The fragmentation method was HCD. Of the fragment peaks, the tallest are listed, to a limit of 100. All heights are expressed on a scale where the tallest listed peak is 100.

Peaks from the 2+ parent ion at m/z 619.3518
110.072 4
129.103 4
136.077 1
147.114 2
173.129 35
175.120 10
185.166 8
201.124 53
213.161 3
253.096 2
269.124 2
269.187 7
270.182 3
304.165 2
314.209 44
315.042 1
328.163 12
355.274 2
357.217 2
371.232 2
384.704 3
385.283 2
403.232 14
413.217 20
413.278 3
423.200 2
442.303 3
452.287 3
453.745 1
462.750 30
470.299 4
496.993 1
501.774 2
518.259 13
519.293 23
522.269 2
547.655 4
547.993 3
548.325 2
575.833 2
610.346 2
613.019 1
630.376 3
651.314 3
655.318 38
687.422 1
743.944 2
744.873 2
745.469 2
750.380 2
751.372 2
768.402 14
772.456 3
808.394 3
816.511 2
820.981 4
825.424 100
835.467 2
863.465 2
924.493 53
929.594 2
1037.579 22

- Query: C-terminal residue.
  Residue: arginine (R).

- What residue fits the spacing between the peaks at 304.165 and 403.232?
  Gap of 99.067 observed, consistent with residue mass 99.068 for valine (V).

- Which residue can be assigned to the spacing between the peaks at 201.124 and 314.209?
  The gap is 113.085, which matches leucine or isoleucine (L/I), residue mass 113.084.

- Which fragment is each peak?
  175.120 y1
304.165 y2
403.232 y3
518.259 y4
655.318 y5
328.163 y5²⁺
768.402 y6
384.704 y6²⁺
825.424 y7
413.217 y7²⁺
924.493 y8
462.750 y8²⁺
1037.579 y9
519.293 y9²⁺
575.833 y10²⁺
201.124 b2
314.209 b3
413.278 b4
470.299 b5
835.467 b8
751.372 y6-NH3
808.394 y7-NH3
453.745 y8-H2O²⁺
452.287 b5-H2O
173.129 a2
385.283 a4
442.303 a5
610.346 precursor-H2O²⁺
185.166 int LV-CO
213.161 int LV
253.096 int HD
270.182 int LVG
423.200 int GIHD
110.072 immonium H

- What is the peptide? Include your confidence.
  #1 SLLVGIHDVER [99%]

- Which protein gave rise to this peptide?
  Phosphatidylinositol 5-phosphate 4-kinase type-2 alpha (PIP4K2A, P48426), residues 275 to 285.

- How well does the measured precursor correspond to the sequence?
  A theoretical m/z of 619.3486 puts the error at +5.2 ppm.

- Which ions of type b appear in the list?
  b2, b3, b4, b5 and b8.

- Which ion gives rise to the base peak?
  The peak at m/z 825.424 is the ion y7, which here means the last 7 residues (GIHDVER), charge 1+.